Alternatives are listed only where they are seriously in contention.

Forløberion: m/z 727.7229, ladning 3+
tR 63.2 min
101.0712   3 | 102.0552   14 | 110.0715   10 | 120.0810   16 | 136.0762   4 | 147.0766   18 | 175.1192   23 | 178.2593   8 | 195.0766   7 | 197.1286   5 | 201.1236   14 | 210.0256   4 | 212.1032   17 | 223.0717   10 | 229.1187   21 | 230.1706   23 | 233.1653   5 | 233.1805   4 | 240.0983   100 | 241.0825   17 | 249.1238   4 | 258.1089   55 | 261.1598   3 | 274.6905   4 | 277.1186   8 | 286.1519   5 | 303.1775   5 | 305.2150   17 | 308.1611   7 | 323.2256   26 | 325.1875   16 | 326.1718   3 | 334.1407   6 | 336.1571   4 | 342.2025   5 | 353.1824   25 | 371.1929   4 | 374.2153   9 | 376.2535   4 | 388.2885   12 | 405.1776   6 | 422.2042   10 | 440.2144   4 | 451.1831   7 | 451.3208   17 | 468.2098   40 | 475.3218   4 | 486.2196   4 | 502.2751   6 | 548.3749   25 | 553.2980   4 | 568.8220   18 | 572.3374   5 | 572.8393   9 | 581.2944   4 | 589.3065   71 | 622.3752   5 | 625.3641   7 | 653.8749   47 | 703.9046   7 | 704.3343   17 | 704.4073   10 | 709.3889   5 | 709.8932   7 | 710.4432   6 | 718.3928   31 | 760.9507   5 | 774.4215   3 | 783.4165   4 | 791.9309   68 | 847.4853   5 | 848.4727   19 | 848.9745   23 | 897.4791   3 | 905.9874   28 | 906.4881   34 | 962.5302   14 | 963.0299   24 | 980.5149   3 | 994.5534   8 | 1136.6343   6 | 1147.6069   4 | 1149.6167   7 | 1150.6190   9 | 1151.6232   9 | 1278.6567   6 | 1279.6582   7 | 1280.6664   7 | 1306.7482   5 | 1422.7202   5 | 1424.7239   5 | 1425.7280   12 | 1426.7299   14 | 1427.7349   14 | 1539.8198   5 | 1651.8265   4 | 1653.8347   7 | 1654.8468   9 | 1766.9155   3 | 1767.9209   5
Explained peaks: 175.1192 = y1 | 303.1775 = y2 | 374.2153 = y3 | 502.2751 = y4 | 589.3065 = y5 | 704.3343 = y6 | 1136.6343 = y7 | 568.8220 = y7 2+ | 625.3641 = y8 2+ | 1306.7482 = y9 | 653.8749 = y9 2+ | 718.3928 = y10 2+ | 791.9309 = y11 2+ | 848.4727 = y12 2+ | 905.9874 = y13 2+ | 962.5302 = y14 2+ | 258.1089 = b2 | 371.1929 = b3 | 486.2196 = b4 | 286.1519 = y2-NH3 | 709.3889 = y10-H2O 2+ | 783.4165 = y11-NH3 2+ | 897.4791 = y13-NH3 2+ | 240.0983 = b2-H2O | 241.0825 = b2-NH3 | 353.1824 = b3-H2O | 468.2098 = b4-H2O | 581.2944 = b5-H2O | 102.0552 = a1 | 201.1236 = int. ID-CO | 229.1187 = int. ID | 233.1653 = int. IF-CO | 249.1238 = int. FE-CO | 261.1598 = int. IF | 277.1186 = int. FE | 334.1407 = int. FEG | 342.2025 = int. IDI | 101.0712 = immonium Q | 120.0810 = immonium F | 305.2150 = cleaved tag | 709.8932 = y10-H2O 2+ M+1 | 848.9745 = y12 2+ M+1 | 906.4881 = y13 2+ M+1 | 963.0299 = y14 2+ M+1
Candidate peptides:
1. EQIDIFEGIK(tmtpro)DSQAQR (99%)
Mods: a TMTpro tag on K10
Monoisotopic mass: 2180.1398 Da
Matched intensity: 65%
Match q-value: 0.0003
Source protein: Succinate--CoA ligase [GDP-forming] subunit beta, mitochondrial (Suclg2, Q9Z2I8)
Residues: 192-207
Protein's organism: Mus musculus
Stretches of unproven order: E1-Q2

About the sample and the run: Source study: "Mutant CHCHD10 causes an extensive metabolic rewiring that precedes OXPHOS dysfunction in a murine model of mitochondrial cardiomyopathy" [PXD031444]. In terms of species, the sample is from Mus musculus. Sample conditions: material: heart. Protein cleavage by trypsin. The spectra come from Orbitrap Fusion Lumos, and fragmentation was by HCD.